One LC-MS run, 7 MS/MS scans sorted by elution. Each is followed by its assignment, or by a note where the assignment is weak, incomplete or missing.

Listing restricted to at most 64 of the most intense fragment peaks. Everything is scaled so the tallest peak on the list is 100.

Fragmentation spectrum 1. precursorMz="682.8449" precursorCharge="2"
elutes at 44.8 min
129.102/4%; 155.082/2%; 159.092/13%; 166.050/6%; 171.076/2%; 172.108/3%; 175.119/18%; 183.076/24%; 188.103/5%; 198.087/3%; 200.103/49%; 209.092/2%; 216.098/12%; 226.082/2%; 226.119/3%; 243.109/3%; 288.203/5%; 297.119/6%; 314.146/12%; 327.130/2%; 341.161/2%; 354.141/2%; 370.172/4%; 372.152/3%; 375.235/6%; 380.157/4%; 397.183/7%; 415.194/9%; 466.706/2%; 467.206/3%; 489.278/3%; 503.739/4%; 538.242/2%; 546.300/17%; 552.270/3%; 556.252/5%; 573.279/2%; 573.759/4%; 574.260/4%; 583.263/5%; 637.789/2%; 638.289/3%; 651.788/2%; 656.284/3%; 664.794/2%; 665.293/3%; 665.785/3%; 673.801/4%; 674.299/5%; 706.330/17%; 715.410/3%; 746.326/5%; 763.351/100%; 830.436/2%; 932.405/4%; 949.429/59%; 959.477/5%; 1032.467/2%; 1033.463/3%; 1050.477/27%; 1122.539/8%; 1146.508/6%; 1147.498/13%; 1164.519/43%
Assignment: NKYEDEINK[Propionyl]R 0.40; else none of these 0.60
Neutral mass: 1363.675 Da
Peak identities: 175.119 (y1); 226.119 (b2-NH3); 715.410 (y5); 830.436 (y6); 959.477 (y7); 1122.539 (y8)

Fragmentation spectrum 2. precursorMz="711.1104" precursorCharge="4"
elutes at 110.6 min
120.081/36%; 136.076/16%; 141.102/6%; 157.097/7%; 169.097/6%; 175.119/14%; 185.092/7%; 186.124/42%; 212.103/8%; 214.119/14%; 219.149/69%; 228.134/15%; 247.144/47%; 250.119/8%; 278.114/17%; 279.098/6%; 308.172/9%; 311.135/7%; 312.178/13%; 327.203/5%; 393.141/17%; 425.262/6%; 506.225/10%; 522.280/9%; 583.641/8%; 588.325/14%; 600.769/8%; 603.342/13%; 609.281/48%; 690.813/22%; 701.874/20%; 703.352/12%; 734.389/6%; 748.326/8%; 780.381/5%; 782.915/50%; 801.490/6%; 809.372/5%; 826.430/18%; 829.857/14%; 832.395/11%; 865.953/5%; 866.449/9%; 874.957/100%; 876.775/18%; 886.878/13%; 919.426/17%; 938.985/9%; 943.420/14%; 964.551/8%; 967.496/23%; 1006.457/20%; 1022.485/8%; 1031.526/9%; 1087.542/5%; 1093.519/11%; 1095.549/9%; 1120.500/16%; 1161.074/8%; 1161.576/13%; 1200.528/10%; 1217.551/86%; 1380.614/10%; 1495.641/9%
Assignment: NVLGHMQQGGAPSPFDRNFGTK[Propionyl]ISAR 0.55; else none of these 0.45
Neutral mass: 2840.412 Da
Peak identities: 120.081 (imm F); 175.119 (y1); 186.124 (a2); 214.119 (b2); 308.172 (int. LGH); 327.203 (b3); 522.280 (y13 3+); 583.641 (y15 3+); 603.342 (y10 2+); 734.389 (y12 2+); 780.381 (b7); 782.915 (y13 2+); 826.430 (y14 2+); 865.953 (y15-H2O 2+); 866.449 (y15-NH3 2+); 874.957 (y15 2+); 876.775 (y24 3+); 938.985 (y17 2+); 967.496 (y18 2+); 1022.485 (b10); 1031.526 (y19 2+); 1093.519 (b11); 1095.549 (y20 2+); 1161.074 (y21 2+); 1161.576 (y21 2+ iso1)

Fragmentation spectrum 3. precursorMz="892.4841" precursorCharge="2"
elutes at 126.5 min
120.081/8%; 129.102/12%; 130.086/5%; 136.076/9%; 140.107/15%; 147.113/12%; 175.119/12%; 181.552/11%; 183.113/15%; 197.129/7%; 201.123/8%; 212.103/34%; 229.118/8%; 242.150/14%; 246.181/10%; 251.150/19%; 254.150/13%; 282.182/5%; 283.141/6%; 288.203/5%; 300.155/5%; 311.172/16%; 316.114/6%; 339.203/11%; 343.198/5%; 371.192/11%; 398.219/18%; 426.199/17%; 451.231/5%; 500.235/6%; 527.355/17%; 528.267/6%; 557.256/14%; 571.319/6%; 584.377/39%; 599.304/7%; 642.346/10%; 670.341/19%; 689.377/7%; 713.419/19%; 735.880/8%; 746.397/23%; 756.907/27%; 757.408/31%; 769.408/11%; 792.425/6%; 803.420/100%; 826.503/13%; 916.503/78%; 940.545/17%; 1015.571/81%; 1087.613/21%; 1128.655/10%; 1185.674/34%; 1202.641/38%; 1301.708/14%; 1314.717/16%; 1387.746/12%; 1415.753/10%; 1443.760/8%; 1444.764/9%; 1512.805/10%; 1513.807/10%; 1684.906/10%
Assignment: ISAPNVDFNLEGPK[Propionyl]VK 0.90
Modifications: propionylation on K14
Calculated mass: 1782.9516 Da
Precursor error: +1.1 ppm
Neutral mass: 1782.954 Da
Residues the ladder does not order: I1-S2, P13-K14
Peak identities: 120.081 (imm F); 129.102 (y1-H2O); 130.086 (y1-NH3); 147.113 (y1); 183.113 (b2-H2O); 201.123 (b2); 246.181 (y2); 254.150 (b3-H2O); 283.141 (int. APN); 300.155 (int. LEG); 311.172 (int. PNV); 339.203 (int. GPK[Propionyl]); 426.199 (int. PNVD); 527.355 (y4); 584.377 (y5); 713.419 (y6); 756.907 (y13 2+); 757.408 (y13 2+ iso1); 792.425 (y14 2+); 826.503 (y7); 940.545 (y8); 1087.613 (y9); 1202.641 (y10); 1301.708 (y11); 1415.753 (y12); 1512.805 (y13); 1513.807 (y13 iso1)

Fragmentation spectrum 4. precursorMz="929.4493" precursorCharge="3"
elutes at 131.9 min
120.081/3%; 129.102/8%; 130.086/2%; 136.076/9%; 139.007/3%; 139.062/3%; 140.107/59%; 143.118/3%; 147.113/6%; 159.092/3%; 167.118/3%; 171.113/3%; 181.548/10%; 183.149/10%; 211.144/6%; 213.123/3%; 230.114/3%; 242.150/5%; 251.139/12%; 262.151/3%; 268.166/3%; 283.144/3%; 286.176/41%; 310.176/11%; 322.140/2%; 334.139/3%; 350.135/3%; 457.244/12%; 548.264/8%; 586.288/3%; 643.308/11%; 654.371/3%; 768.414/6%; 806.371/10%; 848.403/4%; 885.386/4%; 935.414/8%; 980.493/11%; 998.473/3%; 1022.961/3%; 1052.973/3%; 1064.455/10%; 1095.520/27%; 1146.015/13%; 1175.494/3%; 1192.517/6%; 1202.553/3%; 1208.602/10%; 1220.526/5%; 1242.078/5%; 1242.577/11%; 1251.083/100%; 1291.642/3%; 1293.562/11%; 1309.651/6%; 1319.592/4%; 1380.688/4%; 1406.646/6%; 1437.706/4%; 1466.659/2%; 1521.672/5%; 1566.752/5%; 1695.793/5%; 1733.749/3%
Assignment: TK[Propionyl]PIWTRNPDDITQEEYGEFYK 0.90
Modifications: propionylation on K2
Calculated mass: 2785.3235 Da
Precursor error: +0.9 ppm
Neutral mass: 2785.326 Da
Residues the ladder does not order: T1-K2, T6-N8, P9-D10
Peak identities: 120.081 (imm F); 129.102 (y1-H2O); 130.086 (y1-NH3); 136.076 (imm Y); 147.113 (y1); 159.092 (imm W); 183.149 (int. PI-CO); 211.144 (int. PI); 230.114 (int. TQ); 268.166 (b2-H2O); 286.176 (b2); 310.176 (y2); 334.139 (int. GEF); 350.135 (int. EYG); 457.244 (y3); 586.288 (y4); 643.308 (y5); 654.371 (int. PIWTR); 768.414 (int. PIWTRN); 806.371 (y6); 935.414 (y7); 1052.973 (y17 2+); 1064.455 (y8); 1146.015 (y18 2+); 1175.494 (y9-NH3); 1192.517 (y9); 1202.553 (y19 2+); 1242.078 (y20-H2O 2+); 1242.577 (y20-NH3 2+); 1251.083 (y20 2+); 1293.562 (y10); 1380.688 (b11); 1406.646 (y11); 1521.672 (y12); 1733.749 (y14)

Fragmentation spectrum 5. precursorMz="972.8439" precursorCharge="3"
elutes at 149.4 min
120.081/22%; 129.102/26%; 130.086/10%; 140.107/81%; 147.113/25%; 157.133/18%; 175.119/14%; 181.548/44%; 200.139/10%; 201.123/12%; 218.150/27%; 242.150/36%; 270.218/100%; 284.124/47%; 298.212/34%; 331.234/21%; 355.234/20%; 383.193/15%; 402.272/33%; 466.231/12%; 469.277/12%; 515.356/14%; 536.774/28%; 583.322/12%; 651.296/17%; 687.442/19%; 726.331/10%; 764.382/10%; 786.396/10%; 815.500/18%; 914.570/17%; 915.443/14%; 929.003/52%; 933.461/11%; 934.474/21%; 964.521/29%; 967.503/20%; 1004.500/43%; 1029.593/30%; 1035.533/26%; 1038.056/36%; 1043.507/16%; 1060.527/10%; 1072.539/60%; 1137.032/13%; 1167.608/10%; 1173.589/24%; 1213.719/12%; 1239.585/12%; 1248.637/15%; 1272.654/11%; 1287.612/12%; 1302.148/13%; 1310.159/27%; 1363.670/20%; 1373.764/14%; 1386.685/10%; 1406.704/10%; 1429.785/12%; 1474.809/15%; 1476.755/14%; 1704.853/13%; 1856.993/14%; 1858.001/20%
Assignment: K[Propionyl]LGNNC[Carbamidomethyl]VFAPADVTSEKDVQTALALAK 0.90
Modifications: propionylation on K1 and carbamidomethylation on C6
Calculated mass: 2915.5063 Da
Precursor error: +1.2 ppm
Neutral mass: 2915.510 Da
Residues the ladder does not order: K1-L2, C6-V7, P10-V13, S15-K17, T21-A22
Peak identities: 120.081 (imm F); 129.102 (y1-H2O); 130.086 (y1-NH3); 147.113 (y1); 157.133 (a1); 200.139 (y2-H2O); 201.123 (y2-NH3); 218.150 (y2); 270.218 (a2); 284.124 (int. PAD); 298.212 (b2); 331.234 (y3); 355.234 (b3); 383.193 (int. PADV); 402.272 (y4); 469.277 (b4); 515.356 (y5); 583.322 (b5); 687.442 (y7); 726.331 (b6-NH3); 815.500 (y8); 914.570 (y9); 929.003 (y18 2+); 964.521 (y19 2+); 1029.593 (y10); 1038.056 (y20 2+); 1043.507 (b9-NH3); 1060.527 (b9); 1167.608 (y22 2+); 1272.654 (y24-H2O 2+); 1310.159 (y25 2+); 1373.764 (y13); 1474.809 (y14); 1856.993 (y18); 1858.001 (y18 iso1)

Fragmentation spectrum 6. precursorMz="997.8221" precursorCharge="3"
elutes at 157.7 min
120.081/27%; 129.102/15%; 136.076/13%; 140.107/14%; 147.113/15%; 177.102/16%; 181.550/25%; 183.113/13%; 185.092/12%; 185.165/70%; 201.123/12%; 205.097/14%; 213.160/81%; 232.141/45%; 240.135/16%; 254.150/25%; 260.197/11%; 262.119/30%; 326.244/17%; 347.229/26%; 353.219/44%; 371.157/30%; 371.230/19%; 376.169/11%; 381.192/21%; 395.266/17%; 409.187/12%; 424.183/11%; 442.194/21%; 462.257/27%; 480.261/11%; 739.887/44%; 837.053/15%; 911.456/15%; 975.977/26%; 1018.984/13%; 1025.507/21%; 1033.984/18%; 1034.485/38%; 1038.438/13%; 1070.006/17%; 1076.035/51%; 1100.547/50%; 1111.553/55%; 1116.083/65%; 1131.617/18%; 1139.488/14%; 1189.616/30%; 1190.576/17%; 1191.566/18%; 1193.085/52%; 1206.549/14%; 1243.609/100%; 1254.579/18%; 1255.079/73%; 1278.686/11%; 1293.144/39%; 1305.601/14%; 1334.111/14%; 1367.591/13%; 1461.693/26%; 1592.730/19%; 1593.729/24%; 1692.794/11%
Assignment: VIISAPSADAPMFVMGVNHEK[Carboxymethyl]YDNSLK 0.35; else none of these 0.65
Neutral mass: 2990.444 Da
Peak identities: 120.081 (imm F); 129.102 (y1-H2O); 136.076 (imm Y); 147.113 (y1); 185.165 (a2); 213.160 (b2); 260.197 (y2); 326.244 (b3); 347.229 (y3); 371.157 (int. PSAD); 376.169 (int. PMF); 395.266 (b4-H2O); 442.194 (int. PSADA); 1033.984 (y17 2+); 1034.485 (y17 2+ iso1); 1191.566 (y9); 1254.579 (y22 2+); 1305.601 (y10); 1461.693 (y12); 1592.730 (y13); 1593.729 (y13 iso1)

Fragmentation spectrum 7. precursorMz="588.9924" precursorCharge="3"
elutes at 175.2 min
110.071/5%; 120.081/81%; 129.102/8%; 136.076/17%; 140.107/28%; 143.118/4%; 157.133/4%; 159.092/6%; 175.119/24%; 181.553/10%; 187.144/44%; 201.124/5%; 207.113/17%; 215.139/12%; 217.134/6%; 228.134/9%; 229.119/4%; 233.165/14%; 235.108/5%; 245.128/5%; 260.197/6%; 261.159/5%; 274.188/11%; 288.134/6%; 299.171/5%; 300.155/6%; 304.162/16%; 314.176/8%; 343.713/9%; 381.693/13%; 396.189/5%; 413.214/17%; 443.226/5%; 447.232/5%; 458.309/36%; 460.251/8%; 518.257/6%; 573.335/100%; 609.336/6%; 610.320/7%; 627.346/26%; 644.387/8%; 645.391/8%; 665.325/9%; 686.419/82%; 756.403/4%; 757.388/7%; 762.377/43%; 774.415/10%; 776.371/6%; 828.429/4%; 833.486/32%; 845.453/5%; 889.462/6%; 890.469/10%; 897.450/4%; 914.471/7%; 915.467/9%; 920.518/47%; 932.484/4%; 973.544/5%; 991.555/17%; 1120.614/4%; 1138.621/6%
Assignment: TLNNK[Propionyl]FASFIDK[Propionyl]VR 0.90
Modifications: propionylation on K5 and propionylation on K12
Calculated mass: 1763.9570 Da
Precursor error: -0.9 ppm
Neutral mass: 1763.955 Da
Residues the ladder does not order: T1-L2
Peak identities: 120.081 (imm F); 175.119 (y1); 187.144 (a2); 201.124 (int. ID-CO); 207.113 (int. SF-CO); 215.139 (b2); 228.134 (int. LN); 229.119 (int. ID); 233.165 (int. FI-CO); 235.108 (int. SF); 261.159 (int. FI); 274.188 (y2); 299.171 (int. NK[Propionyl]); 300.155 (int. DK[Propionyl]); 314.176 (b5 2+); 343.713 (y5 2+); 413.214 (int. NNK[Propionyl]); 443.226 (b4); 458.309 (y3); 573.335 (y4); 609.336 (b5-H2O); 610.320 (b5-NH3); 627.346 (b5); 686.419 (y5); 756.403 (b6-H2O); 757.388 (b6-NH3); 774.415 (b6); 828.429 (b7-NH3); 833.486 (y6); 845.453 (b7); 914.471 (b8-H2O); 920.518 (y7); 932.484 (b8); 973.544 (y8-H2O); 991.555 (y8); 1120.614 (y9-H2O); 1138.621 (y9)

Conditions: Organisms in this study: Escherichia coli and Homo sapiens. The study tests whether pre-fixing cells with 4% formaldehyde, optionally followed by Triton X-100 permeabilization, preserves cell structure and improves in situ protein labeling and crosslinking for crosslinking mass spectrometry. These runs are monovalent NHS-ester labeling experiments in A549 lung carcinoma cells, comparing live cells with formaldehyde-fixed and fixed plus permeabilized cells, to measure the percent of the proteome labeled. Sample conditions: strain: A549; material: cells; treatment: no fixation; dose: 1 mM labeling reagent; time: 30 min labeling; medium: Ham's F-12K with 10% FBS. Cleavage enzyme: trypsin. The measurements used Orbitrap Eclipse as the mass spectrometer and HCD for fragmentation.